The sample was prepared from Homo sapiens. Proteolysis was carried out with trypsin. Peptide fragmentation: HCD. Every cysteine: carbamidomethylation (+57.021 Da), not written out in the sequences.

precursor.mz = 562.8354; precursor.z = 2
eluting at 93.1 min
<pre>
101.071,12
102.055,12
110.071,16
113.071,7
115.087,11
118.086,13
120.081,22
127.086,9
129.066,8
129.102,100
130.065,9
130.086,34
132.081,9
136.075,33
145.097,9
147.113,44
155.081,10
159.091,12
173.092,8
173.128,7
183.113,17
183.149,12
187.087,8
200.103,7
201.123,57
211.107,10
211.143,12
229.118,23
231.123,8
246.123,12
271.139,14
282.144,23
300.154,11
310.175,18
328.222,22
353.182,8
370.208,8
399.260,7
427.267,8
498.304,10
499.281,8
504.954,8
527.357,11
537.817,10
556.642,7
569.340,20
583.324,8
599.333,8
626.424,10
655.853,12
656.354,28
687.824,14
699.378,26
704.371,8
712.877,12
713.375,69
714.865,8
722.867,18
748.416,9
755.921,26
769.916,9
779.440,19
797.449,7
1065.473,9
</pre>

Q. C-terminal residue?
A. V (valine).

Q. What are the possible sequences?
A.
  EVAAQVKAPLV, 0.99

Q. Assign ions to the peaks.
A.
201.123	a2
282.144	b3-H2O
229.118	b2
328.222	y3
779.440	b8-H2O
271.139	int. AAQ
118.086	y1
101.071	imm Q
102.055	a1
300.154	b3
527.357	y5
211.107	b2-H2O
626.424	y6
353.182	b4-H2O
370.208	int. VAAQ
427.267	int. AQVK
399.260	y4
797.449	b8